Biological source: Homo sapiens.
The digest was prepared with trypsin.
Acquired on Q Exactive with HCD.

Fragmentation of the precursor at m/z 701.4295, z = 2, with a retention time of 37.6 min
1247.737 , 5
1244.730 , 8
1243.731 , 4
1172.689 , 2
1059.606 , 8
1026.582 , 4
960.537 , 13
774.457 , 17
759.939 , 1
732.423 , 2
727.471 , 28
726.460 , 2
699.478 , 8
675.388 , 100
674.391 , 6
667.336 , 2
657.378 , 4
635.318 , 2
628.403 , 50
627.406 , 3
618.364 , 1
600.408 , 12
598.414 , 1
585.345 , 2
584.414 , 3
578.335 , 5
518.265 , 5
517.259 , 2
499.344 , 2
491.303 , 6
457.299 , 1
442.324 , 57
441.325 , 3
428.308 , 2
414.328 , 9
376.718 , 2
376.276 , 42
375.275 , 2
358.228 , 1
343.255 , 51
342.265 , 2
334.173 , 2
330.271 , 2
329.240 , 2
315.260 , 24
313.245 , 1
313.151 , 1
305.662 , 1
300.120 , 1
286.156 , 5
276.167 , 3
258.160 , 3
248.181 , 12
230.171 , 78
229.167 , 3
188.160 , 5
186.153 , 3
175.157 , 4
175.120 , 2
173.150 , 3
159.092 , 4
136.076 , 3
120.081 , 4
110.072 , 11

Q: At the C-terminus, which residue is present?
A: It is lysine (K).

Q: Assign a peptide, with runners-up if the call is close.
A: [+229.1629]-LVWVPSDK[+229.1629]
Confidence: secure
Other candidates: none in contention

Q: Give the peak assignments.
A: imm W = 159.09, cleaved tag = 230.17, int(VW-CO) = 258.16, int(VW) = 286.16, int(PSD) = 300.12, a1 = 315.26, b1 = 343.26, y1 = 376.28, a2 = 414.33, b2 = 442.32, y2 = 491.30, y3 = 578.34, a3 = 600.41, b3 = 628.40, y4-H2O = 657.38, y4 = 675.39, a4 = 699.48, b4 = 727.47, y5 = 774.46, y6 = 960.54, b7 = 1026.58, y7 = 1059.61

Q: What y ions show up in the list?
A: y1, y2, y3, y4, y5, y6 and y7.

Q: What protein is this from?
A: Myosin-9 (MYH9, P35579), residues 31 to 38.

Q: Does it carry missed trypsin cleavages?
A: Count: 0.